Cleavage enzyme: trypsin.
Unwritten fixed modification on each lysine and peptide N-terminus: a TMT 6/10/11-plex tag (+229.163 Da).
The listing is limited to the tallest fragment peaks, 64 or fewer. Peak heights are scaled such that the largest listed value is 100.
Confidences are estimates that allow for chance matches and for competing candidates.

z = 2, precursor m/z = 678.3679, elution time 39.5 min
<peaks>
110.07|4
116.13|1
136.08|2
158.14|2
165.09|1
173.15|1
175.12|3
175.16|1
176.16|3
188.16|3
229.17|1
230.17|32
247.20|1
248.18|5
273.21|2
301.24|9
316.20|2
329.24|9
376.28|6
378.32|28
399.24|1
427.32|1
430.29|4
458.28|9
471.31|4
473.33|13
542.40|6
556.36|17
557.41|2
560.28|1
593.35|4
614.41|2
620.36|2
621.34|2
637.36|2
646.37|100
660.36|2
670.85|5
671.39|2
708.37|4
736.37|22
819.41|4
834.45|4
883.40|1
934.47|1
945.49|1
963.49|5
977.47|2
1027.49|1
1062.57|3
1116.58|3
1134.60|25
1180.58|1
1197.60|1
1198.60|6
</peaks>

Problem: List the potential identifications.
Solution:
1. VQ[Deamidated]YDM[Oxidation]PK, 0.99

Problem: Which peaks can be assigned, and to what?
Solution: 136.08: immonium Y | 230.17: intact tag | 301.24: a1 | 329.24: b1 | 376.28: y1 | 430.29: a2 | 458.28: b2 | 473.33: y2 | 556.36: y3-CH4SO | 593.35: a3 | 620.36: y3 | 621.34: b3 | 646.37: parent-CH4SO++ | 671.39: y4-CH4SO | 708.37: a4 | 736.37: b4 | 819.41: b5-CH4SO | 834.45: y5-CH4SO | 883.40: b5 | 963.49: y6-CH4SO | 1027.49: y6

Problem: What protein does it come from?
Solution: Ring-infected erythrocyte surface antigen (PF3D7_1149200, Q8IHN1), residues 222 to 228; number of other genes with the same peptide: 1.

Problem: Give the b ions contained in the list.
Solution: b1, b2, b3, b4 and b5.

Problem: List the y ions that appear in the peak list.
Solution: y1, y2, y3 and y6.